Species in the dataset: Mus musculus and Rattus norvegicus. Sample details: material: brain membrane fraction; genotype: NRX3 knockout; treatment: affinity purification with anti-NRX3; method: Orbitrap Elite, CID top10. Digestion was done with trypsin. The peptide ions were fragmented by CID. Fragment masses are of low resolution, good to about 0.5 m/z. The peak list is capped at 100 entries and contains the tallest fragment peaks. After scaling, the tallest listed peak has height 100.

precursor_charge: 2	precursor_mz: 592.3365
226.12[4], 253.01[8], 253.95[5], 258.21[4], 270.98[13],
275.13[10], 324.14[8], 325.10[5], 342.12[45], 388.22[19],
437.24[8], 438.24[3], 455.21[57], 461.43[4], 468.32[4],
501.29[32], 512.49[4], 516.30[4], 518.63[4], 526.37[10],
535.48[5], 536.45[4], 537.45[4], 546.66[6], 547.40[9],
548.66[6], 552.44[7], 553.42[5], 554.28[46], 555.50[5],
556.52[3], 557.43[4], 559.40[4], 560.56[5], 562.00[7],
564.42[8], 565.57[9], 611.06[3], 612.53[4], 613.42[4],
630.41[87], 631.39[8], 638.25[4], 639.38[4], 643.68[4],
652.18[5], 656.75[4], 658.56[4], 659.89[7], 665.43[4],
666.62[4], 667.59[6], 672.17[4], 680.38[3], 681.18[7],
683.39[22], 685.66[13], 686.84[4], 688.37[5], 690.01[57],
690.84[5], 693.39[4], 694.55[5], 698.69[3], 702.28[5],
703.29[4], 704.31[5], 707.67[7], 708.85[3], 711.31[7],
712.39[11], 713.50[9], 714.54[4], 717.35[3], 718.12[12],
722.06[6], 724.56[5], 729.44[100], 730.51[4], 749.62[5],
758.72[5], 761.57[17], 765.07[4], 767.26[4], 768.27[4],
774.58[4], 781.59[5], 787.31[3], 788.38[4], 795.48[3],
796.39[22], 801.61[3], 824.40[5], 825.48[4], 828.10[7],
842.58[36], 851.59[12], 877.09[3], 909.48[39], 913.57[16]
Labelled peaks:
- 275.13: y2 +QK
- 388.22: y3 +L
- 501.29: y4 +L
- 630.41: y5 +E
- 729.44: y6 +V
- 842.58: y7 +L
- 913.57: y8 +A
- 270.98: b2 +(fo)-NQ
- 342.12: b3 +A
- 455.21: b4 +L
- 554.28: b5 +V
- 683.39: b6 +E
- 796.39: b7 +L
- 909.48: b8 +L
- 712.39: y6-17
- 253.01: b2-18
- 324.14: b3-18
- 437.24: b4-18
- 631.39: y5 13C
- 730.51: y6 13C
Best hit: (fo)-NQALVELLQK [0.85]
Modified residues: formylation on the N-terminus; Share of listed intensity explained: 56%; Species: Mus musculus; Measured neutral mass: 1182.658 Da